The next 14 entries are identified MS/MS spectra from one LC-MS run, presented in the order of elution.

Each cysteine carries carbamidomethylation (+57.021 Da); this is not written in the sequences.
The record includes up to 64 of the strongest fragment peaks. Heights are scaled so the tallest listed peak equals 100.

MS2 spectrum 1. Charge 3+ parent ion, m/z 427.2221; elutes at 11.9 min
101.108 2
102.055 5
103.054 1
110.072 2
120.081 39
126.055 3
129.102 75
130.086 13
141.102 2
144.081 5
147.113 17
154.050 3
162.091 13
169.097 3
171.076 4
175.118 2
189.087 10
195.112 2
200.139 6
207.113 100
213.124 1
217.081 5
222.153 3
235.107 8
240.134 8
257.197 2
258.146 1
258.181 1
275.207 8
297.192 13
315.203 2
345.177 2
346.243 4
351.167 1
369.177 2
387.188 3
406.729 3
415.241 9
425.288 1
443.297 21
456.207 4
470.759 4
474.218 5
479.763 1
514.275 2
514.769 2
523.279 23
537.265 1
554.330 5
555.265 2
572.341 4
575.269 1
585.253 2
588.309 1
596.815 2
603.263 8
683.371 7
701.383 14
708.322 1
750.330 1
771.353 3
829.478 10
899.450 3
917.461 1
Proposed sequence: SFSEKEEPAKK
Probability correct: 0.99
Other candidates: none
Chemical formula: C56H90N14O20; Theoretical neutral mass: 1278.6456 Da; Observed mass: 1278.644 Da
Peak assignments:
y1 +K 147.11
y2 +K 275.21
y3 +A 346.24
y4 +P 443.30
y4++ 222.15
y5 +E 572.34
y6 +E 701.38
y7 +K 829.48
y7++ 415.24
y8++ +E 479.76
y9++ +S 523.28
y10++ +F 596.82
b2 +SF 235.11
b6 708.32
y1-H2O 129.10
y1-NH3 130.09
y2-H2O 257.20
y2-NH3 258.18
y4-H2O 425.29
y5-H2O 554.33
y6-H2O 683.37
y7-NH3++ 406.73
y8-H2O++ 470.76
y9-H2O++ 514.28
y9-NH3++ 514.77
a2 207.11
int(PA-CO) 141.10
int(PA) 169.10
int(SE-CO) 189.09
int(AK) 200.14
int(SE) 217.08
int(EK-H2O) 240.13
int(EK) 258.15
int(PAK) 297.19
int(SEK) 345.18
int(EKE-H2O) 369.18
int(EKE) 387.19
int(SEKE) 474.22
immonium K 101.11
immonium E 102.06
immonium F 120.08

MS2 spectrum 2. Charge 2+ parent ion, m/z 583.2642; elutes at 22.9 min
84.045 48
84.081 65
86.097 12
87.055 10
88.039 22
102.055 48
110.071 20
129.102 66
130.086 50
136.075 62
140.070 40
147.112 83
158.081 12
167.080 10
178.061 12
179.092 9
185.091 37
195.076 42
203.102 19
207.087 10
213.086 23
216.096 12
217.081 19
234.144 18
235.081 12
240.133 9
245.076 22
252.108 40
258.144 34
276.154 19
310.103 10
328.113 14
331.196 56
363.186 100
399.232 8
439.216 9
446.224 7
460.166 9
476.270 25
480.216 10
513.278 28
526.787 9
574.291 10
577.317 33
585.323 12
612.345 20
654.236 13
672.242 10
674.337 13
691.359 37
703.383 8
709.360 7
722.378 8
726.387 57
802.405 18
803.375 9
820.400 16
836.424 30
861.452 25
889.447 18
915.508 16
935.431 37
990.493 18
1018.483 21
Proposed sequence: ETDENTISEK
Probability correct: 0.99
Other candidates: none
Chemical formula: C46H76N12O23; Theoretical neutral mass: 1164.5146 Da; Observed mass: 1164.514 Da
Peak assignments:
y1 +K 147.11
y2 +E 276.15
y3 +S 363.19
y4 +I 476.27
y5 +T 577.32
y6 +N 691.36
y7 +E 820.40
y8 +D 935.43
y1-H2O 129.10
y1-NH3 130.09
y2-H2O 258.14
y6-NH3 674.34
y7-NH3 803.38
b2-H2O 213.09
b3-H2O 328.11
b6-H2O 672.24
a1 102.06
a2 203.10
int(TDEN) 460.17
immonium E-H2O 84.05
immonium K-NH3 84.08
immonium L/I 86.10
immonium N 87.06
immonium D 88.04

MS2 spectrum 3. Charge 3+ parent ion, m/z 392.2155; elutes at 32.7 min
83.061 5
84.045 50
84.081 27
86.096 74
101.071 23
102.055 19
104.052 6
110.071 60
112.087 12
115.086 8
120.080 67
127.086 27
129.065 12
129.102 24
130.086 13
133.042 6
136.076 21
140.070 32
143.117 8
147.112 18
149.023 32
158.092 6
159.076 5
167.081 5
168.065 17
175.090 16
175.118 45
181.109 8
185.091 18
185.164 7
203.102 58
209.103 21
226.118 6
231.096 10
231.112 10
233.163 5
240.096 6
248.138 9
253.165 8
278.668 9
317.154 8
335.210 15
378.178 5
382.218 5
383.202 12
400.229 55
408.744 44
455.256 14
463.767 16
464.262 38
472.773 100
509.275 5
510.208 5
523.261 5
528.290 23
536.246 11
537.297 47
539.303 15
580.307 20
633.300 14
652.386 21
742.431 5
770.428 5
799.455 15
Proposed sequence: TEQFLRPQR
Probability correct: 0.99
Other candidates: none
Chemical formula: C51H83N17O15; Theoretical neutral mass: 1173.6255 Da; Observed mass: 1173.625 Da
Peak assignments:
y1 +R 175.12
y3 +PQ 400.23
y4++ +R 278.67
y5++ +L 335.21
y6++ +F 408.74
y7++ +Q 472.77
y8++ +E 537.30
b2 +TE 231.10
y1-NH3 158.09
y3-H2O 382.22
y3-NH3 383.20
y4-NH3 539.30
y5-NH3 652.39
y6-NH3 799.46
y7-NH3++ 464.26
y8-H2O++ 528.29
a2 203.10
int(PQ) 226.12
immonium E-H2O 84.05
immonium L/I 86.10
immonium Q 101.07
immonium E 102.06
immonium R-NH3 112.09
immonium F 120.08

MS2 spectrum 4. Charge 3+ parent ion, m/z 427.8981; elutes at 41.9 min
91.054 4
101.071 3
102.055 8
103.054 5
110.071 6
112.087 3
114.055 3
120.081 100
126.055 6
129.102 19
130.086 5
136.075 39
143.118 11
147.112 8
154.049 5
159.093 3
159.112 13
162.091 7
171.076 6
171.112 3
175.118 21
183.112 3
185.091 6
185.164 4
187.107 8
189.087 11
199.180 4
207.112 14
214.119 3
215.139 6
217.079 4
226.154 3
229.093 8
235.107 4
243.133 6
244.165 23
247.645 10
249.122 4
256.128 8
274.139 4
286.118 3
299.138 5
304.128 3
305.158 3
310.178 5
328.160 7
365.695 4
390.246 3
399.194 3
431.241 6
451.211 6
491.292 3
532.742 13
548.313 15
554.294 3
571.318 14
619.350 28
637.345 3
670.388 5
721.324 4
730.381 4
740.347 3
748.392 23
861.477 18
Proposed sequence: FSSVLEAGTSKR
Probability correct: 0.99
Other candidates: none
Chemical formula: C55H92N16O19; Theoretical neutral mass: 1280.6725 Da; Observed mass: 1280.672 Da
Peak assignments:
y1 +R 175.12
y3 +SK 390.25
y4 +T 491.29
y5 +G 548.31
y6 +A 619.35
y6++ 310.18
y7 +E 748.39
y8 +L 861.48
y8++ 431.24
b2 +FS 235.11
y7-H2O 730.38
y7-H2O++ 365.70
b3-H2O 304.13
a2 207.11
int(SV-CO) 159.11
int(TS-H2O) 171.08
int(SV) 187.11
int(TS) 189.09
int(LE-CO) 215.14
int(LE) 243.13
int(SSV-H2O) 256.13
int(SSV) 274.14
immonium E 102.06
immonium R-NH3 112.09
immonium F 120.08

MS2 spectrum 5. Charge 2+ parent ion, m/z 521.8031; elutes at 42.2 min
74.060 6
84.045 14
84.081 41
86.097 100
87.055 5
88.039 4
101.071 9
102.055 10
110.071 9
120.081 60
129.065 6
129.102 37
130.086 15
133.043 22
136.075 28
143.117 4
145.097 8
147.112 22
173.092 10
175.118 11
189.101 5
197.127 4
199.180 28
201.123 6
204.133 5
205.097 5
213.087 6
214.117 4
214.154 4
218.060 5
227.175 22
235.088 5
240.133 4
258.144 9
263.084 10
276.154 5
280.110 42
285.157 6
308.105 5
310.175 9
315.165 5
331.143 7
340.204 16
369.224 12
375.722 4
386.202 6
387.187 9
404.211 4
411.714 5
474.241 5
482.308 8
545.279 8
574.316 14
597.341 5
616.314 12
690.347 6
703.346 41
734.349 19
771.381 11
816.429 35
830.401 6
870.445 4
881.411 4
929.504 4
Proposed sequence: ILISAAQGNR
Probability correct: 0.99
Other candidates: none
Chemical formula: C44H79N15O14; Theoretical neutral mass: 1041.5931 Da; Observed mass: 1041.592 Da
Peak assignments:
y1 +R 175.12
y4 +QGN 474.24
y5 +A 545.28
y6 +A 616.31
y7 +S 703.35
y8 +I 816.43
b2 +IL 227.18
a2 199.18
immonium Q-NH3 84.05
immonium L/I 86.10
immonium N 87.06
immonium Q 101.07

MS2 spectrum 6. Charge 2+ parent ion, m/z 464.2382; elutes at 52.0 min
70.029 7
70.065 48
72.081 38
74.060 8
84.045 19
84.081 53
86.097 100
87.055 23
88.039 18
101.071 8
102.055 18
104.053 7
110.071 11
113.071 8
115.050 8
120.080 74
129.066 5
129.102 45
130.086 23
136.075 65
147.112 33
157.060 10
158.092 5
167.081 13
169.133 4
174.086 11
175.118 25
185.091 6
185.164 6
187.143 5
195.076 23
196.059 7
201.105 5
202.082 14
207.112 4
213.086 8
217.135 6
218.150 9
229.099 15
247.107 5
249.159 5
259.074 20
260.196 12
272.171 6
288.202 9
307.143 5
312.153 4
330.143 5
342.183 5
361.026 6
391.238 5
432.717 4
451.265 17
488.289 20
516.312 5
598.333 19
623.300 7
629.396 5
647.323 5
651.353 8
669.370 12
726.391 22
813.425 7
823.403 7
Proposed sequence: NSGAFYIR
Probability correct: 0.99
Other candidates: none
Chemical formula: C42H62N12O12; Theoretical neutral mass: 926.4610 Da; Observed mass: 926.462 Da
Peak assignments:
y1 +R 175.12
y2 +I 288.20
y3 +Y 451.27
y4 +F 598.33
y5 +A 669.37
y6 +G 726.39
y7 +S 813.43
b2 +NS 202.08
b4 +GA 330.14
y1-NH3 158.09
a1 87.06
a2 174.09
int(GA-CO) 101.07
int(GA) 129.07
immonium L/I 86.10
immonium F 120.08
immonium Y 136.08

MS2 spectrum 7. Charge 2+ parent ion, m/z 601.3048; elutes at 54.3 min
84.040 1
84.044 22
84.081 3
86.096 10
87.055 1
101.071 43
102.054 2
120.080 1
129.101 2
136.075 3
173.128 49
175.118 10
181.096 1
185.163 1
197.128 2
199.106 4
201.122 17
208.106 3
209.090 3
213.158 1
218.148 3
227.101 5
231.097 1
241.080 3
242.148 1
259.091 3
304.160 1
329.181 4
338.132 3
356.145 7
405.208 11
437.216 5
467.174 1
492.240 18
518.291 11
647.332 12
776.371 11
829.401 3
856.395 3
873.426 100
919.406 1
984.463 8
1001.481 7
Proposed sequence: SLQPEEITER
Probability correct: 0.99
Other candidates: none
Chemical formula: C50H84N14O20; Theoretical neutral mass: 1200.5986 Da; Observed mass: 1200.595 Da
Peak assignments:
y1 +R 175.12
y2 +E 304.16
y3 +T 405.21
y4 +I 518.29
y5 +E 647.33
y6 +E 776.37
y7 +P 873.43
y7++ 437.22
y8 +Q 1001.48
b2 +SL 201.12
b3 +Q 329.18
y7-NH3 856.40
y8-NH3 984.46
y8-H2O++ 492.24
a2 173.13
int(PE-CO) 199.11
int(PE-H2O) 209.09
int(PE) 227.10
int(TE) 231.10
int(EE-H2O) 241.08
int(LQ) 242.15
int(EE) 259.09
int(PEE-H2O) 338.13
int(PEE) 356.15
immonium E-H2O 84.04
immonium L/I 86.10
immonium Q 101.07
immonium E 102.05

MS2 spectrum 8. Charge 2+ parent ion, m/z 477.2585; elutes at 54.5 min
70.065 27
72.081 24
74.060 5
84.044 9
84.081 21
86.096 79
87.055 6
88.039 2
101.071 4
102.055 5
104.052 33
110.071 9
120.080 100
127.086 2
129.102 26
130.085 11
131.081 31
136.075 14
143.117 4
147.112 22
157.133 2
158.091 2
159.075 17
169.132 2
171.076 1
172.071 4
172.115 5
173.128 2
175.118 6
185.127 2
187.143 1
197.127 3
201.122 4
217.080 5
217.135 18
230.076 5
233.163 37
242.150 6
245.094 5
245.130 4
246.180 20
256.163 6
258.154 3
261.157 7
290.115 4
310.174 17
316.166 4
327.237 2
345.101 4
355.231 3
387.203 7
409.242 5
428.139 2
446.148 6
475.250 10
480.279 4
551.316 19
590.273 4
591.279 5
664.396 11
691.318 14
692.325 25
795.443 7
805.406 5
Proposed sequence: SAMIAAVYK
Probability correct: 0.99
Other candidates: none
Chemical formula: C43H72N10O12S; Theoretical neutral mass: 952.5052 Da; Observed mass: 952.502 Da
Peak assignments:
y1 +K 147.11
y2 +Y 310.17
y3 +V 409.24
y4 +A 480.28
y5 +A 551.32
y6 +I 664.40
y7 +M 795.44
b2 +SA 159.08
b3 +M 290.12
y1-H2O 129.10
y1-NH3 130.09
a2 131.08
int(AAV) 242.15
int(IAA) 256.16
int(AMI) 316.17
int(IAAV) 355.23
int(AMIA) 387.20
immonium V 72.08
immonium K-NH3 84.08
immonium L/I 86.10
immonium M 104.05
immonium Y 136.08

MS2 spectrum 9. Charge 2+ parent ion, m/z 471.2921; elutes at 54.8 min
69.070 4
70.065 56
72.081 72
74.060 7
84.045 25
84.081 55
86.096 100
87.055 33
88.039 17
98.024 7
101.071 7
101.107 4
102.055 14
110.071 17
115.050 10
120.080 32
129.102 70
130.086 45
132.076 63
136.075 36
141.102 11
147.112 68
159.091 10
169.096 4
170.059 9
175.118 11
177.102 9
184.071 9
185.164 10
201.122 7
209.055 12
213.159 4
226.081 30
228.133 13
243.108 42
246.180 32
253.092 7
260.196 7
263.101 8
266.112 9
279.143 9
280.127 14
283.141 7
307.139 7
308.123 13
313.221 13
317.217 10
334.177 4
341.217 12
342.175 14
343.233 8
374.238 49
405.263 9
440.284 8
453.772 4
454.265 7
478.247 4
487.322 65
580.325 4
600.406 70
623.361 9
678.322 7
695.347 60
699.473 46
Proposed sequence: NQVILGGIK
Probability correct: 0.99
Other candidates: none
Chemical formula: C42H76N12O12; Theoretical neutral mass: 940.5706 Da; Observed mass: 940.570 Da
Peak assignments:
y1 +K 147.11
y2 +I 260.20
y3 +G 317.22
y4 +G 374.24
y5 +L 487.32
y6 +I 600.41
y7 +V 699.47
b2 +NQ 243.11
b3 +V 342.18
y1-H2O 129.10
y1-NH3 130.09
b2-NH3 226.08
a1 87.06
int(GG) 115.05
int(VI-CO) 185.16
int(VI) 213.16
int(QV) 228.13
int(QVI) 341.22
immonium V 72.08
immonium Q-NH3 84.05
immonium K-NH3 84.08
immonium L/I 86.10
immonium Q 101.07
immonium K 101.11

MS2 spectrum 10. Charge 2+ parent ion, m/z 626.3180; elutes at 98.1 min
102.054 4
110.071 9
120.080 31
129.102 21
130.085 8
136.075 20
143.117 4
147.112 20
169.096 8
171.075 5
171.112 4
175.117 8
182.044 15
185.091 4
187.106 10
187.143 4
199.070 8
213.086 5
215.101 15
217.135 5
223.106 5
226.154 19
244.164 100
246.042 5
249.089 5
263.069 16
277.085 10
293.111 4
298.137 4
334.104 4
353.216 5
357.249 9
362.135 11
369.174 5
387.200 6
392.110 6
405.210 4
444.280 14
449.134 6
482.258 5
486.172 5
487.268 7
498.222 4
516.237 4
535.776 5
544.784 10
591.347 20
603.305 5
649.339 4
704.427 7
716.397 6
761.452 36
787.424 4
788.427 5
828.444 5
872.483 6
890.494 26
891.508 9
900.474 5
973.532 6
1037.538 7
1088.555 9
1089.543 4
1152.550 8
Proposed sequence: VDM[+15.9949]EGLFSLPK
Probability correct: 0.99
Other candidates: none
Chemical formula: C56H90N12O18S; Theoretical neutral mass: 1250.6217 Da; Observed mass: 1250.621 Da
Peak assignments:
y1 +K 147.11
y2 +P 244.16
y3 +L 357.25
y4 +S 444.28
y5 +F 591.35
y6 +L 704.43
y7 +G 761.45
y8 +E 890.49
y9 +M[+15.9949] 1037.54
y10 +D 1152.55
b2 +VD 215.10
b3 +M[+15.9949] 362.14
y1-H2O 129.10
y1-NH3 130.09
y2-H2O 226.15
y8-H2O 872.48
y9-CH4SO 973.53
y10-CH4SO 1088.56
b3-CH4SO 298.14
a2 187.11
int(GL-CO) 143.12
int(GL) 171.11
int(M[+15.9949]E-CO) 249.09
int(DM[+15.9949]) 263.07
int(M[+15.9949]E) 277.09
int(M[+15.9949]EG) 334.10
int(DM[+15.9949]E) 392.11
int(GLFS) 405.21
int(DM[+15.9949]EG) 449.13
immonium E 102.05
immonium F 120.08

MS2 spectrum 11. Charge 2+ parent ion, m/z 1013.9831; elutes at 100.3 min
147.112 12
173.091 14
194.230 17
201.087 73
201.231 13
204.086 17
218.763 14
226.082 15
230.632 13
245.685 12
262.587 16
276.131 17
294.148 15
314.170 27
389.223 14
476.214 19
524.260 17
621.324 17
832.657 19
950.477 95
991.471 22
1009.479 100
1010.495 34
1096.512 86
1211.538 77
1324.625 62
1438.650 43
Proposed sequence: EAIFQNLDSPTGETETFK
Probability correct: 0.90
Other candidates: none
Chemical formula: C89H135N21O33; Theoretical neutral mass: 2025.9531 Da; Observed mass: 2025.952 Da
Peak assignments:
y1 +K 147.11
y9 1009.48
y10 +S 1096.51
y11 +D 1211.54
y12 +L 1324.63
b2 +EA 201.09
b3 +I 314.17
y9-H2O 991.47
a2 173.09
int(FQ) 276.13

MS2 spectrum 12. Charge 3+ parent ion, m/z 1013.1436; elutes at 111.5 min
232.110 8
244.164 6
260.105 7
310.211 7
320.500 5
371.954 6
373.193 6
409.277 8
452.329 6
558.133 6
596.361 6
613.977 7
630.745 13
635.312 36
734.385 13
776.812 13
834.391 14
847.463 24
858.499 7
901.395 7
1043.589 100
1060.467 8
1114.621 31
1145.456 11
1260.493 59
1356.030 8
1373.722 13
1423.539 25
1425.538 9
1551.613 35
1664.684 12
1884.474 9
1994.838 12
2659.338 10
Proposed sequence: RPVSCWDEDDYQICVAPVLVCTQVK
Probability correct: 0.90
Other candidates: none
Chemical formula: C131H205N35O42S3; Theoretical neutral mass: 3036.4143 Da; Observed mass: 3036.409 Da
Peak assignments:
y5 635.31
y6 +V 734.39
y7 +L 847.46
y9 +PV 1043.59
y10 +A 1114.62
y12 +CV 1373.72
b7 901.40
b9 +ED 1145.46
b10 +D 1260.49
b10++ 630.75
b11 +Y 1423.54
b12 +Q 1551.61
b13 +I 1664.68
b16 +CVA 1994.84
int(CV-CO) 232.11
int(CV) 260.11
int(PVL) 310.21
int(PVLV) 409.28

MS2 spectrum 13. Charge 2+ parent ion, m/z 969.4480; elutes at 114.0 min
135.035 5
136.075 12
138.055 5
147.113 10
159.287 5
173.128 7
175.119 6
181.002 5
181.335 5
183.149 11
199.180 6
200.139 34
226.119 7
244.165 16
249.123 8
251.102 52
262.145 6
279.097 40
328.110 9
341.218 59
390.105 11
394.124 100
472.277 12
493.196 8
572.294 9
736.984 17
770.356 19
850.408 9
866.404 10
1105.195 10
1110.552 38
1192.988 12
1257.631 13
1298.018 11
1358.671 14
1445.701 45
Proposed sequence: DYDVSTFFLEENHPPK
Probability correct: 0.99
Other candidates: none
Chemical formula: C89H124N20O29; Theoretical neutral mass: 1936.8843 Da; Observed mass: 1936.881 Da
Peak assignments:
y1 +K 147.11
y2 +P 244.17
y3 +P 341.22
y7 850.41
y9 +FL 1110.55
y10 +F 1257.63
y11 +T 1358.67
y12 +S 1445.70
b2 +DY 279.10
b3 +D 394.12
b4 +V 493.20
a2 251.10
int(TF) 249.12
immonium Y 136.08

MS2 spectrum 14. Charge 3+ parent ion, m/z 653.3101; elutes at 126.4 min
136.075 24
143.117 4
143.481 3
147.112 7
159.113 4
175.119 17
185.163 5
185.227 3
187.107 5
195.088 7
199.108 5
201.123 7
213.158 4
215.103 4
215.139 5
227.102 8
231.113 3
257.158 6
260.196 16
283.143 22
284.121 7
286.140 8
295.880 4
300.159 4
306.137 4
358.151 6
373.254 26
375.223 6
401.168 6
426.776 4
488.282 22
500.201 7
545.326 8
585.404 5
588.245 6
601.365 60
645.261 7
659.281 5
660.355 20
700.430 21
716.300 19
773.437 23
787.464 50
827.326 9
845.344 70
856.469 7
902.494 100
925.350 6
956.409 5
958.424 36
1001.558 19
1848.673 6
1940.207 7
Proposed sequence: FYDPESGEIM[+15.9949]IDGIDIK
Probability correct: 0.90
Other candidates: none
Chemical formula: C87H132N18O31S; Theoretical neutral mass: 1956.9027 Da; Observed mass: 1956.908 Da
Peak assignments:
y1 +K 147.11
y2 +I 260.20
y3 +D 375.22
y5 +GI 545.33
y6 +D 660.36
y7 +I 773.44
b8 925.35
y8-CH4SO 856.47
a2 283.14
immonium Y 136.08
Looks chimeric with: GHYTEGAELVDSVLDVVR, charge 3, m/z 653.67; its peaks: y1 175.12, b2 195.09, b3 358.15, y3 373.25, y4 488.28, y5 601.37, b6 645.26, y6 700.43, b7 716.30, y7 787.46, b8 845.34, y8 902.49, b9 958.42, y9 1001.56

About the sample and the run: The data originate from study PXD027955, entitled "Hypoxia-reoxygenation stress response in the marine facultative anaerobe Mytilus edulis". The sample was obtained from Mytilus edulis. The sample: material: digestive gland mitochondria; extract: phosphoprotein enrichment; treatment: normoxic control. For digestion, trypsin was used. Instrument for these spectra: Q Exactive.